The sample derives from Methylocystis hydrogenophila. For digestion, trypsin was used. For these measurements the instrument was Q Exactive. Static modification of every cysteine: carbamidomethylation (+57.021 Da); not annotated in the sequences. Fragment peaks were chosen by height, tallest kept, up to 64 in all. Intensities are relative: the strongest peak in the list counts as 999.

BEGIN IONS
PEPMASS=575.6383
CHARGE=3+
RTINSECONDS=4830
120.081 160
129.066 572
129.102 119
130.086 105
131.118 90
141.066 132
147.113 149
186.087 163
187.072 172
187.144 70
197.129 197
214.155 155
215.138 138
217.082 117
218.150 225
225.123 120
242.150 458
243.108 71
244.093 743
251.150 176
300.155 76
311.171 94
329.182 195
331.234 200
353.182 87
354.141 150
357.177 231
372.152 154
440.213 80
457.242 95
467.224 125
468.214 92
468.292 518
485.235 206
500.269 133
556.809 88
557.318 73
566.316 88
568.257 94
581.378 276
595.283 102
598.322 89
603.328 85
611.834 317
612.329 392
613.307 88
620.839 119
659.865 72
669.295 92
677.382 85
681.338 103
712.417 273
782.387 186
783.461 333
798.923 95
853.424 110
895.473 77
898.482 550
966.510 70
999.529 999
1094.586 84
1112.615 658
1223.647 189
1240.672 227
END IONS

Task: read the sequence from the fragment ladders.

In neutral form, the 3+ precursor at m/z 575.6383 has a mass of 1723.893 Da.

From the C-terminus, the y series, with water plus one proton (19.018) as its origin:
y1 147.113: +128.095 = K
y2 218.150: +71.037 = A
y3 331.234: +113.084 = L/I
y4 468.292: +137.058 = H
y5 581.378: +113.086 = L/I
y6 712.417: +131.039 = M
y7 783.461: +71.044 = A
y8 898.482: +115.021 = D
y9 999.529: +101.047 = T
y10 1112.615: +113.086 = L/I
y11 1240.672: +128.057 = Q
Mass difference, last y ion to MH+: 484.23 = an open gap

b ladder as read from the N-terminus, with a proton (1.007) as the base:
b? 129.066: +128.059 = a gap consistent with Q, or A + G
b? 186.087: +57.021 = G
b? 243.108: +57.021 = G
b? 372.152: +129.044 = E
b? 485.235: +113.083 = L/I

These steps get as far as {128.059}GGELQLTDAMLHLAK, leaving the gaps open. Mass does not tell L from I, so L stands for either.

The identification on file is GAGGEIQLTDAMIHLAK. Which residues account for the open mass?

128.059 = GA (calculated 128.059)
Total: 1723.893 Da calculated, 1723.893 Da from the precursor.

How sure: very strong, 99%
Identified fragments: 147.11 -> y1, 218.15 -> y2, 331.23 -> y3, 468.29 -> y4, 581.38 -> y5, 712.42 -> y6, 783.46 -> y7, 898.48 -> y8, 999.53 -> y9, 500.27 -> y9++, 1112.62 -> y10, 556.81 -> y10++, 1240.67 -> y11, 620.84 -> y11++, 677.38 -> y12++, 798.92 -> y15++, 129.07 -> b2, 186.09 -> b3, 243.11 -> b4, 372.15 -> b5, 485.24 -> b6, 129.10 -> y1-H2O, 130.09 -> y1-NH3, 1223.65 -> y11-NH3, 611.83 -> y11-H2O++, 612.33 -> y11-NH3++, 354.14 -> b5-H2O, 467.22 -> b6-H2O, 595.28 -> b7-H2O, 457.24 -> a6, 187.07 -> int. GE, 187.14 -> int. LT-CO, 197.13 -> int. LT-H2O, 214.16 -> int. IQ-CO, 215.14 -> int. LT, 217.08 -> int. TD, 242.15 -> int. IQ, 244.09 -> int. GGE, 251.15 -> int. IH, 300.16 -> int. GEI, 357.18 -> int. GGEI